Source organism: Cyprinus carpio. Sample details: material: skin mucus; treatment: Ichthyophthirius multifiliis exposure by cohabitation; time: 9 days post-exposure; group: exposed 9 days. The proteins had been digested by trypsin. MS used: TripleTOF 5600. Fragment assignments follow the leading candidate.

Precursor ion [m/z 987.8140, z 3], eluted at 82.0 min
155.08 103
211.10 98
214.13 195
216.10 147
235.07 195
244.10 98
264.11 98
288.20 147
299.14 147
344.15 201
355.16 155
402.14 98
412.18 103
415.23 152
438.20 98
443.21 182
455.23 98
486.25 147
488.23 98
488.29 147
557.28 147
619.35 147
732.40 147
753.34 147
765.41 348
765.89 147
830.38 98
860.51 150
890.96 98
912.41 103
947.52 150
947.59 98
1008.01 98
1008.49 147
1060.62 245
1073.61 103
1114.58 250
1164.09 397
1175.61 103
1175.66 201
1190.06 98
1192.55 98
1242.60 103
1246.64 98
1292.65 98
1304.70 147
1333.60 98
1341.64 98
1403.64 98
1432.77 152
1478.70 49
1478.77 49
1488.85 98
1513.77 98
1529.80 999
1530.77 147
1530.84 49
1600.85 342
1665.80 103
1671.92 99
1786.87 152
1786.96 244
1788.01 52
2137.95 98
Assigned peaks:
y4	488.29
y6	732.40
y7	860.51
y8	947.52
y9	1060.62
y10	1175.66
y11	1304.70
y12	1432.77
y13	1529.80
y13++	765.41
y14	1600.85
y16	1786.87
y18++	1008.01
y20++	1114.58
y21++	1164.09
b3-CH4SO	299.14
EVD internal	344.15
Candidates:
- SQM(+15.99)SGQVNVEVDAAPQEDLSKIMAEIR	secure
PTMs: oxidation on M3 | Formula: C122H205N35O46S2 | Calculated mass: 2960.4219 Da | Mass error: -0.6 ppm | Explained intensity: 44% | Cleavages seen: 14 of 26 | Residues the ladder does not order: S1-Q6, N8-V9, E10-V11, D12-A13, I22-M23, A24-R27